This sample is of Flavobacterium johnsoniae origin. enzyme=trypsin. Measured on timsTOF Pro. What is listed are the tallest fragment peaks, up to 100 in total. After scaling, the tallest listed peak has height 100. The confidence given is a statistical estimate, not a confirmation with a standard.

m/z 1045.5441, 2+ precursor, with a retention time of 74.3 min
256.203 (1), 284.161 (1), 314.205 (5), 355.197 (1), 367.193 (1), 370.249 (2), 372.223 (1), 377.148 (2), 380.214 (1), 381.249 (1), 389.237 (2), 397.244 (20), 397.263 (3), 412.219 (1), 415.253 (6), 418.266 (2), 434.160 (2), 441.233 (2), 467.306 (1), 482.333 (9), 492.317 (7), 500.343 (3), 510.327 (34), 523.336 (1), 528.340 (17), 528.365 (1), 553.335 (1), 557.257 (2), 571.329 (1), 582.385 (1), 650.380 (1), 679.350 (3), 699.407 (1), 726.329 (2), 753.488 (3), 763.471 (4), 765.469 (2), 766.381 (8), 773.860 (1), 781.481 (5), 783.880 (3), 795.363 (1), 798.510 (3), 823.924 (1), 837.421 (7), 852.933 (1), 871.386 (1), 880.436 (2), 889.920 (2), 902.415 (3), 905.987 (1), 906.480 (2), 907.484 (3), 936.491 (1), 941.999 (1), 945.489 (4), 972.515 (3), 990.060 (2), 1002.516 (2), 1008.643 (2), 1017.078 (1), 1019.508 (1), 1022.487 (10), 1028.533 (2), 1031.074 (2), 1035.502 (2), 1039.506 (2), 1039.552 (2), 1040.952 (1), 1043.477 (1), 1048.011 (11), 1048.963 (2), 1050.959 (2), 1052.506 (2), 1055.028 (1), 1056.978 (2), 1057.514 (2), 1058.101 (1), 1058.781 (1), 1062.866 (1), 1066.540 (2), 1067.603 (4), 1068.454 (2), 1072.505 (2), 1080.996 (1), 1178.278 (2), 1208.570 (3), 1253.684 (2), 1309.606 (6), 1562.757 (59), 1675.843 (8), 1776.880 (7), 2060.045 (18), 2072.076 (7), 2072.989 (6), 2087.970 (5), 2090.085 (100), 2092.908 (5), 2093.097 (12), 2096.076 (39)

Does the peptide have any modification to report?
No.

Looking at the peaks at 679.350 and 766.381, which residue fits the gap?
Here the gap is 87.031, a match for serine (S) with its residue mass of 87.032.

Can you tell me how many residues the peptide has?
Its length is 21 residues.

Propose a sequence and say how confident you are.
SILTLPGVTNAGEASSGFNVR (0.99)

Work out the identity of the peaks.
2090.09 = precursor; 1562.76 = y16; 510.33 = b5-H2O; 397.24 = b4-H2O; 528.34 = b5; 1675.84 = y17; 766.38 = y7; 837.42 = y8; 1776.88 = y18; 415.25 = b4; 1309.61 = y13; 781.48 = b8; 314.21 = b3; 945.49 = y19(2+); 1067.60 = b11; 763.47 = b8-H2O; 500.34 = a5; 679.35 = y6; 1208.57 = y12; 753.49 = a8; 1253.68 = b13; 880.44 = y18-NH3(2+); 936.49 = y19-H2O(2+); 355.20 = PGVT internal

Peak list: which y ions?
y6, y7, y8, y12, y13, y16, y17, y18 and y19.